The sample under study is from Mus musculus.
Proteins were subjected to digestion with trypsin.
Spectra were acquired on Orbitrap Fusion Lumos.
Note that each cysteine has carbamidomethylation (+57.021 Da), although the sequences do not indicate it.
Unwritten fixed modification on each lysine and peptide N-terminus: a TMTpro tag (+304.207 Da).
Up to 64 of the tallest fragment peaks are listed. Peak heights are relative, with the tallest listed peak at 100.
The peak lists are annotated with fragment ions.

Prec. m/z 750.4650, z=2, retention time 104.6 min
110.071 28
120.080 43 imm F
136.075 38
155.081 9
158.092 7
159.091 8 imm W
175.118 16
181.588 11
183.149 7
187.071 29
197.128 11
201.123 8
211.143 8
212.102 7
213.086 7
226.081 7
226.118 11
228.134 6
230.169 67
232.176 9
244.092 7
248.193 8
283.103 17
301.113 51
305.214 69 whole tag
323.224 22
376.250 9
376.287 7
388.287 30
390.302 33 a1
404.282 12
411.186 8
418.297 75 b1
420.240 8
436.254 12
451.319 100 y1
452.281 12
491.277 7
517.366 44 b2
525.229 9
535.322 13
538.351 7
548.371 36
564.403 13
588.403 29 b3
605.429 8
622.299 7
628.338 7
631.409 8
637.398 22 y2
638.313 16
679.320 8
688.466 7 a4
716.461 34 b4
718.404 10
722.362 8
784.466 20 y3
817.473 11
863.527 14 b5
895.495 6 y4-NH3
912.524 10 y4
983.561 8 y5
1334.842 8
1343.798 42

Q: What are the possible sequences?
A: LVAQFWK (confidence 99%)

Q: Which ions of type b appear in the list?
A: b1, b2, b3, b4 and b5.